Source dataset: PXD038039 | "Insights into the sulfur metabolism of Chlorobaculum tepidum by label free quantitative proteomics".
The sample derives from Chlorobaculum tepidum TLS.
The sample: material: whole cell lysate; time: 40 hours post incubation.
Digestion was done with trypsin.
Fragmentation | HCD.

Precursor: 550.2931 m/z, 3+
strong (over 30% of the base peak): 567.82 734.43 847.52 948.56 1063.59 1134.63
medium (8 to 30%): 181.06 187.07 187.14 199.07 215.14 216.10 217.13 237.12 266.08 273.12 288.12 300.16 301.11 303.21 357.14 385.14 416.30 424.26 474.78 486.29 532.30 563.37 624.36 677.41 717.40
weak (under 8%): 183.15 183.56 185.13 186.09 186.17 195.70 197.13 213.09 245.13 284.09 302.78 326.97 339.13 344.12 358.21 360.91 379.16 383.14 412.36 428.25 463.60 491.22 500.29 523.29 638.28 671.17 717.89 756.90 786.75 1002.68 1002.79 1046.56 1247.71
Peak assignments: 303.21 [y2], 416.30 [y3], 563.37 [y4], 677.41 [y5], 734.43 [y6], 847.52 [y7], 424.26 [y7^2], 948.56 [y8], 474.78 [y8^2], 1063.59 [y9], 532.30 [y9^2], 1134.63 [y10], 567.82 [y10^2], 1247.71 [y11], 624.36 [y11^2], 717.40 [y13^2], 216.10 [b2], 273.12 [b3], 1046.56 [y9-NH3], 523.29 [y9-H2O^2], 199.07 [b2-NH3], 385.14 [b4-NH3], 185.13 [internal LA], 187.07 [internal GE], 187.14 [internal TL-CO], 197.13 [internal TL-H2O], 215.14 [internal TL], 288.12 [internal ADT], 300.16 [internal GEL], 301.11 [internal NGE]
Suggested sequence: TNGELADTLGNFIKR
Assignment confidence: firm
Modifications: none | Formula: C71H117N21O24 | Calculated mass: 1647.8580 Da | Share of listed intensity explained: 71% | Cleavages seen: 12 of 14 | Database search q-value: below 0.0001 | Protein's organism: Chlorobaculum tepidum | Order not shown by the fragments: T1-N2, K14-R15